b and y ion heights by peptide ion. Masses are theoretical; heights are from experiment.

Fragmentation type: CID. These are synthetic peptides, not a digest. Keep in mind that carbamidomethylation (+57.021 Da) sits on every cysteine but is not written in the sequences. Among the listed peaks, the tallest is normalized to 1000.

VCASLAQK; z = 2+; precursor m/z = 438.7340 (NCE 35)
{777.392, 121} = y7
{730.355, 39} = b7
{617.362, 1000} = y6
{602.297, 14} = b6
{546.325, 210} = y5
{531.260, 21} = b5
{459.293, 34} = y4
{418.175, 23} = b4
{389.200, 296} = y7²⁺
{346.208, 58} = y3
{331.143, 104} = b3
{309.184, 5} = y6²⁺
{275.171, 15} = y2
{260.106, 325} = b2
{230.150, 2} = y4²⁺
{147.113, 26} = y1

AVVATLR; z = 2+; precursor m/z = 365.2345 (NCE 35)
{658.425, 2} = y6
{559.356, 1000} = y5
{555.350, 7} = b6
{460.288, 350} = y4
{442.266, 29} = b5
{389.251, 128} = y3
{341.218, 76} = b4
{329.716, 13} = y6²⁺
{288.203, 33} = y2
{280.182, 226} = y5²⁺
{270.181, 179} = b3
{230.648, 1} = y4²⁺
{175.119, 11} = y1
{171.113, 438} = b2

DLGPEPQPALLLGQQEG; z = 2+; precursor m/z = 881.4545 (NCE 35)
{1686.870, 1} = b16
{1557.827, 92} = b15
{1533.791, 4} = y15
{1476.769, 8} = y14
{1429.769, 268} = b14
{1379.717, 1} = y13
{1301.710, 126} = b13
{1250.674, 350} = y12
{1244.688, 1000} = b12
{1153.621, 13} = y11
{1131.604, 630} = b11
{1025.563, 655} = y10
{1018.520, 693} = b10
{928.510, 17} = y9
{905.436, 196} = b9
{857.473, 252} = y8
{744.389, 678} = y7
{737.346, 633} = b7
{631.305, 455} = y6
{609.288, 15} = b6
{518.221, 358} = y5
{512.235, 248} = b5
{461.199, 39} = y4
{383.193, 12} = b4
{333.140, 107} = y3
{286.140, 9} = b3

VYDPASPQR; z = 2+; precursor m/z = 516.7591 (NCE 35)
{933.442, 28} = y8
{858.399, 20} = b8
{770.379, 856} = y7
{730.341, 3} = b7
{655.352, 1000} = y6
{633.288, 101} = b6
{558.299, 40} = y5
{546.256, 49} = b5
{487.262, 91} = y4
{475.219, 11} = b4
{467.225, 40} = y8²⁺
{400.230, 155} = y3
{385.693, 223} = y7²⁺
{378.166, 559} = b3
{328.180, 130} = y6²⁺
{303.178, 4} = y2
{263.139, 241} = b2
{244.135, 1} = y4²⁺
{175.119, 9} = y1

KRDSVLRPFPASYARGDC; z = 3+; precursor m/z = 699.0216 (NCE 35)
{1810.854, 1} = y16
{1517.822, 1} = b13
{1396.643, 1} = y12
{1354.759, 1} = b12
{1267.727, 1} = b11
{1240.542, 301} = y11
{1196.690, 6} = b10
{1143.489, 27} = y10
{1099.637, 3} = b9
{996.420, 468} = y9
{959.008, 59} = b17²⁺
{952.569, 12} = b8
{905.931, 1000} = y16²⁺
{901.495, 35} = b16²⁺
{899.368, 102} = y8
{855.516, 70} = b7
{848.417, 723} = y15²⁺
{828.331, 176} = y7
{804.901, 74} = y14²⁺
{794.933, 153} = b14²⁺
{759.415, 346} = b13²⁺
{755.367, 103} = y13²⁺
{741.298, 77} = y6
{699.415, 2} = b6
{698.825, 1} = y12²⁺
{677.883, 113} = b12²⁺
{634.367, 677} = b11²⁺
{620.774, 44} = y11²⁺
{598.849, 24} = b10²⁺
{586.331, 60} = b5
{578.235, 56} = y5
{572.248, 31} = y10²⁺
{550.322, 145} = b9²⁺
{507.198, 21} = y4
{498.714, 85} = y9²⁺
{487.262, 14} = b4
{476.788, 22} = b8²⁺
{450.187, 11} = y8²⁺
{428.262, 418} = b7²⁺
{414.669, 57} = y7²⁺
{400.230, 103} = b3
{371.153, 5} = y6²⁺
{351.097, 19} = y3
{350.211, 13} = b6²⁺
{294.075, 22} = y2
{285.203, 83} = b2
{254.103, 7} = y4²⁺
{244.135, 6} = b4²⁺

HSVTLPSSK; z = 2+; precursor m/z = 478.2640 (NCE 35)
{818.462, 968} = y8
{809.415, 95} = b8
{731.430, 1000} = y7
{722.383, 63} = b7
{635.351, 29} = b6
{632.361, 499} = y6
{538.298, 257} = b5
{531.314, 94} = y5
{425.214, 56} = b4
{418.230, 566} = y4
{409.735, 12} = y8²⁺
{405.211, 14} = b8²⁺
{366.219, 3} = y7²⁺
{361.695, 20} = b7²⁺
{324.167, 110} = b3
{321.177, 50} = y3
{318.179, 13} = b6²⁺
{266.160, 1} = y5²⁺
{234.145, 102} = y2
{225.098, 642} = b2
{213.111, 5} = b4²⁺
{147.113, 51} = y1

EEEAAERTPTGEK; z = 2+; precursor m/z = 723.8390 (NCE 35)
{1300.565, 240} = b12
{1188.585, 492} = y11
{1114.501, 217} = b10
{1059.543, 395} = y10
{988.506, 671} = y9
{917.469, 637} = y8
{916.401, 714} = b8
{815.353, 657} = b7
{650.786, 410} = b12²⁺
{632.325, 652} = y6
{594.796, 1000} = y11²⁺
{557.754, 698} = b10²⁺
{434.225, 313} = y4

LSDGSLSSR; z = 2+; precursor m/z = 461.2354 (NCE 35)
{808.380, 254} = y8
{747.352, 4} = b8
{721.348, 1000} = y7
{660.320, 22} = b7
{606.321, 254} = y6
{573.288, 70} = b6
{549.299, 133} = y5
{404.693, 39} = y8²⁺
{373.172, 45} = b4
{361.177, 26} = y7²⁺
{349.183, 257} = y3
{316.150, 80} = b3
{275.153, 1} = y5²⁺
{262.151, 69} = y2
{201.123, 287} = b2
{175.119, 19} = y1

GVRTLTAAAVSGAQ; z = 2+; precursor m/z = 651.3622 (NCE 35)
{1155.648, 421} = b13
{1145.627, 4} = y12
{1084.611, 90} = b12
{1027.589, 254} = b11
{989.526, 23} = y11
{940.557, 1000} = b10
{888.479, 10} = y10
{841.489, 354} = b9
{775.394, 50} = y9
{770.452, 297} = b8
{699.415, 133} = b7
{674.347, 51} = y8
{628.378, 89} = b6
{622.852, 3} = y13²⁺
{603.310, 96} = y7
{578.328, 237} = b13²⁺
{573.317, 17} = y12²⁺
{542.809, 78} = b12²⁺
{532.273, 202} = y6
{527.330, 85} = b5
{514.298, 44} = b11²⁺
{470.782, 51} = b10²⁺
{461.235, 207} = y5
{421.248, 16} = b9²⁺
{414.246, 13} = b4
{385.730, 4} = b8²⁺
{362.167, 426} = y4
{350.211, 1} = b7²⁺
{313.198, 19} = b3
{275.135, 68} = y3
{218.114, 48} = y2

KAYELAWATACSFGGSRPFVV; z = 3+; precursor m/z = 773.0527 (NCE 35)
{1499.699, 2} = b13
{1455.705, 1} = y14
{1384.668, 2} = y13
{1352.630, 5} = b12
{1283.620, 5} = y12
{1265.598, 9} = b11
{1212.583, 9} = y11
{1105.568, 11} = b10
{1100.536, 105} = b20²⁺
{1059.509, 10} = y19²⁺
{1051.002, 106} = b19²⁺
{1034.531, 15} = b9
{977.467, 16} = b18²⁺
{965.520, 27} = y9
{933.483, 17} = b8
{928.941, 1000} = b17²⁺
{913.456, 7} = y17²⁺
{862.446, 25} = b7
{856.914, 11} = y16²⁺
{850.891, 24} = b16²⁺
{821.396, 18} = y15²⁺
{818.452, 79} = y8
{807.375, 15} = b15²⁺
{778.864, 7} = b14²⁺
{761.430, 60} = y7
{750.353, 85} = b13²⁺
{728.356, 112} = y14²⁺
{704.409, 35} = y6
{692.838, 12} = y13²⁺
{676.819, 40} = b12²⁺
{676.366, 40} = b6
{642.314, 140} = y12²⁺
{633.303, 31} = b11²⁺
{617.377, 46} = y5
{606.795, 12} = y11²⁺
{605.329, 15} = b5
{553.287, 14} = b10²⁺
{517.769, 7} = b9²⁺
{492.245, 3} = b4
{483.264, 14} = y9²⁺
{467.245, 5} = b8²⁺
{461.276, 201} = y4
{409.730, 2} = y8²⁺
{381.219, 7} = y7²⁺
{364.223, 4} = y3
{363.203, 2} = b3
{352.708, 1} = y6²⁺
{309.192, 1} = y5²⁺
{303.168, 1} = b5²⁺
{217.155, 6} = y2

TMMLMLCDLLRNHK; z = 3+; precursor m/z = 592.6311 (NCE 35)
{1492.714, 1} = b12
{1222.570, 1} = b10
{1168.625, 1} = y9
{1109.486, 1} = b9
{1055.542, 1} = y8
{996.402, 2} = b8
{895.511, 1} = y7
{881.375, 1} = b7
{837.919, 24} = y13²⁺
{815.390, 7} = b13²⁺
{780.484, 3} = y6
{772.399, 1000} = y12²⁺
{746.861, 2} = b12²⁺
{721.345, 4} = b6
{706.879, 239} = y11²⁺
{689.839, 2} = b11²⁺
{667.400, 1} = y5
{650.337, 169} = y10²⁺
{608.260, 4} = b5
{584.816, 56} = y9²⁺
{554.316, 2} = y4
{528.274, 20} = y8²⁺
{477.220, 16} = b4
{448.259, 4} = y7²⁺
{398.215, 1} = y3
{390.746, 3} = y6²⁺
{364.136, 28} = b3
{334.204, 1} = y5²⁺
{284.172, 1} = y2
{277.662, 1} = y4²⁺
{233.095, 54} = b2
{199.611, 1} = y3²⁺

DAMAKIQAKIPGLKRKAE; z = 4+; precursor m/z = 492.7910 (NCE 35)
{1224.677, 1} = b12
{1070.603, 3} = b10
{1011.631, 5} = y9
{957.519, 2} = b9
{898.547, 102} = y8
{829.424, 10} = b8
{826.023, 34} = y15²⁺
{811.482, 14} = b15²⁺
{801.494, 19} = y7
{790.504, 41} = y14²⁺
{758.387, 13} = b7
{744.473, 8} = y6
{733.432, 7} = b14²⁺
{726.456, 289} = y13²⁺
{669.914, 117} = y12²⁺
{631.389, 48} = y5
{630.328, 79} = b6
{618.377, 114} = y17³⁺
{607.701, 205} = b17³⁺
{584.331, 43} = b11²⁺
{584.022, 43} = b16³⁺
{570.367, 95} = y10²⁺
{541.324, 12} = b15³⁺
{535.805, 20} = b10²⁺
{527.338, 485} = y14³⁺
{517.244, 17} = b5
{506.319, 161} = y9²⁺
{503.294, 21} = y4
{484.640, 202} = y13³⁺
{479.263, 34} = b9²⁺
{449.777, 472} = y8²⁺
{446.592, 1000} = b13³⁺
{415.215, 14} = b8²⁺
{404.259, 43} = y11³⁺
{401.251, 26} = y7²⁺
{389.890, 9} = b11³⁺
{389.149, 31} = b4
{380.580, 17} = y10³⁺
{357.539, 12} = b10³⁺
{347.193, 17} = y3
{337.882, 13} = y9³⁺
{319.844, 9} = b9³⁺
{318.112, 53} = b3
{316.198, 21} = y5²⁺
{300.187, 29} = y8³⁺
{267.836, 6} = y7³⁺
{259.126, 13} = b5²⁺
{252.150, 14} = y4²⁺
{219.098, 10} = y2
{211.134, 4} = y5³⁺
{187.071, 127} = b2
{168.436, 2} = y4³⁺
{148.060, 30} = y1